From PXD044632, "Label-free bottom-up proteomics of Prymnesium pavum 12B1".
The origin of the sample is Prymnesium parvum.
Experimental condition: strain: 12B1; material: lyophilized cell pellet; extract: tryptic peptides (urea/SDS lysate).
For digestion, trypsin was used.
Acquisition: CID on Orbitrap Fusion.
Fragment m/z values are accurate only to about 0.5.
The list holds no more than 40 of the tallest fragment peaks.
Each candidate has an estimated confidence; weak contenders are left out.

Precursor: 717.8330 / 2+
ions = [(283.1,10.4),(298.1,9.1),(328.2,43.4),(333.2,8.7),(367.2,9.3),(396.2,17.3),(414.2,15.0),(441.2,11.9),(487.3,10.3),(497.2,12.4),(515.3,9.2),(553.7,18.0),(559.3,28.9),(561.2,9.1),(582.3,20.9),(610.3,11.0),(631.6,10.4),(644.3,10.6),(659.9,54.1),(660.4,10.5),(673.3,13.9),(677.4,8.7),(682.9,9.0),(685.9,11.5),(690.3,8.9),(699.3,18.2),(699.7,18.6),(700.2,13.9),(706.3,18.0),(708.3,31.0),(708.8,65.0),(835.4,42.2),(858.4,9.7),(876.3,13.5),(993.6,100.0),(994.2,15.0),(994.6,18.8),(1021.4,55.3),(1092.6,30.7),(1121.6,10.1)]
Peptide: LGATAWEM(ox)PEGTR, very strong
PTMs: oxidation on M8
Error: -6.6 ppm
Explained intensity: 39%
Backbone bonds with an ion: 6 of 12
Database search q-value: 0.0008
Source protein: AAA+ ATPase domain-containing protein (AB1Y20_006266, A0AB34J1D8)
Position in protein: 569-581
Organism: Prymnesium parvum
Neutral mass: 1433.651 Da
Ion assignments: 333.2: y(3)+; 559.3: y(5)+; 706.3: y(6)+; 835.4: y(7)+; 1021.4: y(8)+; 1092.6: y(9)+; 414.2: b(5)+; 876.3: b(8)+; 396.2: b(5)-H2O+; 582.3: b(6)-H2O+; 858.4: b(8)-H2O+; 708.8: precursor-H2O++